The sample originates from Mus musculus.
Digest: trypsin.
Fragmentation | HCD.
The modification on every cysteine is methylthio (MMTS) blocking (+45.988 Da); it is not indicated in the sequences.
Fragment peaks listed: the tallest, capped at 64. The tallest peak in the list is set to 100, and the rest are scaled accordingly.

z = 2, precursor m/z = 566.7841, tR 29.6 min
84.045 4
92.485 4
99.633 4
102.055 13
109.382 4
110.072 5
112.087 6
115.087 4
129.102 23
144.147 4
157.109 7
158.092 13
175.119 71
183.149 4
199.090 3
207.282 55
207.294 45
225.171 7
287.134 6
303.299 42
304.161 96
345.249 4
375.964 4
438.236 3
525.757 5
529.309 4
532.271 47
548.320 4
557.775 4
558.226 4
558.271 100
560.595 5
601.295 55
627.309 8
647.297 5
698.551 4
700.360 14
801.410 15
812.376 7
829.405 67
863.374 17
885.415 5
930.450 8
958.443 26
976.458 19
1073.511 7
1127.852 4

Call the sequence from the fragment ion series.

The uncharged mass of the precursor at m/z 566.7841 (2+) is 1131.554 Da.

y series, read from the C-terminus, beginning at water plus a proton (19.018):
y1 175.119: +156.101 = R
y2 304.161: +129.042 = E
y4 532.271: +228.110 = possibly D + L/I, or E + V, or M + P (order not shown)
y5 647.297: +115.026 = D
y7 863.374: +216.077 = possibly D + T, or E + S (order not shown)
y8 976.458: +113.084 = L/I
MH+ - last y ion: 156.10 = R

b-ion ladder, read starting at the N-terminus, from a single proton (1.007):
b? 601.295: +600.288 = a gap, left open
b? 700.360: +99.065 = V
b? 829.405: +129.045 = E
b? 958.443: +129.038 = E
Step from the last b ion to MH+ less water: 156.11 = R

The steps fix RL<216.077>DVEER, where a mass stands for residues that they leave open. Each L may be isoleucine.

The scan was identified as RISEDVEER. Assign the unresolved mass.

SE weighs 216.075, for the gap of 216.077.
Calculated mass 1131.552 Da; observed 1131.554 Da.

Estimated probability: 99%
Marked peaks: 84.045 [E-H2O immonium] | 102.055 [E immonium] | 112.087 [R-NH3 immonium] | 157.109 [y1-H2O] | 158.092 [y1-NH3] | 175.119 [y1] | 287.134 [y2-NH3] | 304.161 [y2] | 532.271 [y4] | 557.775 [precursor-H2O++] | 558.271 [precursor-NH3++] | 601.295 [b5] | 647.297 [y5] | 700.360 [b6] | 801.410 [a7] | 812.376 [b7-NH3] | 829.405 [b7] | 863.374 [y7] | 930.450 [a8] | 958.443 [b8] | 976.458 [y8]